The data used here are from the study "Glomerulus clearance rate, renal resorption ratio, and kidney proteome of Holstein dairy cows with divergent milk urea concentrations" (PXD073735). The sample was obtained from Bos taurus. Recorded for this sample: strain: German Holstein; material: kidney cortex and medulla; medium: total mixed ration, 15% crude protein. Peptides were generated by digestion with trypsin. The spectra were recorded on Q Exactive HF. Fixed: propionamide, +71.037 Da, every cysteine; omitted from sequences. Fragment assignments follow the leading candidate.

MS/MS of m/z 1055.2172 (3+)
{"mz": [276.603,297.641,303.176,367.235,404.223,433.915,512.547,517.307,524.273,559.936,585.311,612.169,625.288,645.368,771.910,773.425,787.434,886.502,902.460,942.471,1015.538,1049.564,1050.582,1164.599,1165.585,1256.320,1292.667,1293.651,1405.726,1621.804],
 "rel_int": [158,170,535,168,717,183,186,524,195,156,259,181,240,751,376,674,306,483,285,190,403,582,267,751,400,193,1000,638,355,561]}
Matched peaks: 303.176 = y3, 404.223 = y4, 517.307 = y5, 524.273 = b5-NH3, 645.368 = y6, 773.425 = y7, 787.434 = b7, 886.502 = y8, 902.460 = b8, 1015.538 = b9, 1049.564 = y9, 1164.599 = y10, 1292.667 = y11, 1405.726 = y12, 1621.804 = y14
Peptide: QGLLEFVDITAAGNISEIQDYLQQLTGAR - 99%
Elemental formula: C139H223N37O47
Share of listed intensity explained: 68%
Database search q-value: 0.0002
Species: Bos taurus
Precursor neutral mass: 3162.630 Da
Residues whose order the peaks leave open: Q1-V7, T10-I15, S16-E17, G27-R29